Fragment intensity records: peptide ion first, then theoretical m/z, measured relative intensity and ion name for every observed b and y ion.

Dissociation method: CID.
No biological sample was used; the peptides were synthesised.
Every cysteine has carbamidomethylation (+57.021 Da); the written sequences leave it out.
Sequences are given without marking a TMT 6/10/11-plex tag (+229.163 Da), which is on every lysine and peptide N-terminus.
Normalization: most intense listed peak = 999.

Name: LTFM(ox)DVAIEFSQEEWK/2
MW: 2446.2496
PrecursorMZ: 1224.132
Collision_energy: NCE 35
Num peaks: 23
343.254 59 b_1
376.276 176 y_1
444.302 176 b_2
562.355 411 y_2
591.370 176 b_3
691.398 294 y_3
738.406 59 b_4
820.440 176 y_4
853.433 529 b_5
948.499 235 y_5
952.501 353 b_6
1023.538 411 b_7
1035.531 470 y_6
1136.622 353 b_8
1182.599 999 y_7
1265.665 235 b_9
1311.642 764 y_8
1412.733 118 b_10
1424.726 470 y_9
1495.763 588 y_10
1594.831 764 y_11
1709.858 176 y_12
1885.909 118 b_14

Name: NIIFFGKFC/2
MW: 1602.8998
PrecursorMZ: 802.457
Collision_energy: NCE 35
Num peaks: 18
326.117 10 y_2
344.213 589 b_1
457.297 769 b_2
570.381 769 b_3
574.312 20 y_7 2+
630.854 50 y_8 2+
639.902 899 b_7 2+
683.375 110 y_3
713.437 999 b_8 2+
717.450 500 b_4
740.396 569 y_4
864.518 250 b_5
887.465 539 y_5
921.540 70 b_6
1034.533 979 y_6
1147.617 629 y_7
1260.701 200 y_8
1278.797 20 b_7

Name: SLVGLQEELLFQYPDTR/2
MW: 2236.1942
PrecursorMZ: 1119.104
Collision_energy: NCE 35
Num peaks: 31
317.202 20 b_1
430.286 509 b_2
488.246 210 y_4
529.355 509 b_3
586.376 420 b_4
651.310 320 y_5
699.460 300 b_5
769.878 50 y_12 2+
779.368 210 y_6
827.519 430 b_6
854.931 50 y_14 2+
904.465 60 y_15 2+
926.437 879 y_7
956.561 400 b_7
961.007 20 y_16 2+
1039.521 420 y_8
1085.604 709 b_8
1152.605 420 y_9
1198.688 609 b_9
1281.647 390 y_10
1311.772 999 b_10
1410.690 440 y_11
1458.841 659 b_11
1538.749 350 y_12
1586.899 539 b_12
1651.833 170 y_13
1708.854 609 y_14
1749.962 400 b_13
1807.922 230 y_15
1921.007 120 y_16
1962.042 599 b_15

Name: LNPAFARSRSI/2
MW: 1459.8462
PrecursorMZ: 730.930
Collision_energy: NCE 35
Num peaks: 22
343.254 140 b_1
345.206 10 y_6 2+
375.235 30 y_3
457.297 280 b_2
462.267 80 y_4
500.301 50 b_7 2+
502.785 40 y_9 2+
543.817 40 b_8 2+
554.350 10 b_3
559.807 60 y_10 2+
618.368 60 y_5
621.867 999 b_9 2+
625.387 90 b_4
665.383 500 b_10 2+
689.405 50 y_6
772.456 90 b_5
836.474 20 y_7
843.493 70 b_6
999.594 110 b_7
1004.564 190 y_9
1086.626 40 b_8
1118.607 90 y_10

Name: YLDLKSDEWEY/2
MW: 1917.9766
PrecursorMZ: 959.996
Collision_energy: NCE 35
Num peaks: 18
393.234 90 b_1
506.318 60 b_2
546.347 80 b_5 2+
589.863 150 b_6 2+
621.345 589 b_3
647.376 999 b_7 2+
711.898 549 b_8 2+
734.429 50 b_4
804.937 420 b_9 2+
828.305 10 y_6
869.459 869 b_10 2+
1091.687 40 b_5
1185.562 60 y_7
1293.745 50 b_7
1298.647 430 y_8
1413.674 70 y_9
1422.788 30 b_8
1526.758 70 y_10

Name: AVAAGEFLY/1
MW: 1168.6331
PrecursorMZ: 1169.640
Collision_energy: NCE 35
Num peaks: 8
400.276 130 b_2
471.313 200 b_3
542.350 190 b_4
599.371 130 b_5
728.414 679 b_6
869.440 10 y_8
875.482 969 b_7
988.567 999 b_8